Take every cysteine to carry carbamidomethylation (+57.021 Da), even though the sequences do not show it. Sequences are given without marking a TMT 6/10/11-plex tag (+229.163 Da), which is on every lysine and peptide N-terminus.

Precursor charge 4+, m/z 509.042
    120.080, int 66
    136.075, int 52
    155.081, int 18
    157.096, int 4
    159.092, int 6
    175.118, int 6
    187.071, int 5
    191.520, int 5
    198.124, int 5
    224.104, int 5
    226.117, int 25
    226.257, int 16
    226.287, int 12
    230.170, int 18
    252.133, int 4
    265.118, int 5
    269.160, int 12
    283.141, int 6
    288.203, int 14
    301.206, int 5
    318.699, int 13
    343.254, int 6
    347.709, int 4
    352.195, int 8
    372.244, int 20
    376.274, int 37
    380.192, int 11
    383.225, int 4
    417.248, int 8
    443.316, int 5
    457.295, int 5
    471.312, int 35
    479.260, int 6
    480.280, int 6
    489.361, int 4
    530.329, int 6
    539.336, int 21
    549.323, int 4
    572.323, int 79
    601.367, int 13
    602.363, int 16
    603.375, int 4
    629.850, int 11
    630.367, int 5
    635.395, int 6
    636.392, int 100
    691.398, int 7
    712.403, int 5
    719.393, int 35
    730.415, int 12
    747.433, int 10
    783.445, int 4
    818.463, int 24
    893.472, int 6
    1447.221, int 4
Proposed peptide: INDFVLSPGPQPYK (high)
PTMs: only the fixed ones
Monoisotopic mass: 2032.1399 Da
Cleavages seen: 8 of 13
From protein: Eukaryotic translation initiation factor 2A (EIF2A, Q9BY44)
Position in protein: 170-183
Protein's organism: Homo sapiens
Measured neutral mass: 2032.139 Da
Peak annotations:
120.080  immonium F
136.075  immonium Y
155.081  int. PG
198.124  int. PQ-CO
226.117  int. PQ
230.170  tag ion
252.133  int. PGP
283.141  int. GPQ
318.699  y3^2
343.254  b1
376.274  y1
380.192  int. PGPQ
457.295  b2
539.336  y2
572.323  b3
636.392  y3
691.398  a4
719.393  b4
818.463  b5

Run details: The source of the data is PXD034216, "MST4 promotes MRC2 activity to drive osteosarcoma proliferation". The sample was taken from Homo sapiens. Experimental condition: strain: SaOS-2; material: osteosarcoma cells; tmt mix: MST4 overexpression and empty vector control, three replicates each. Digestion enzyme: trypsin. Note that the data were acquired on Orbitrap Fusion with HCD fragmentation.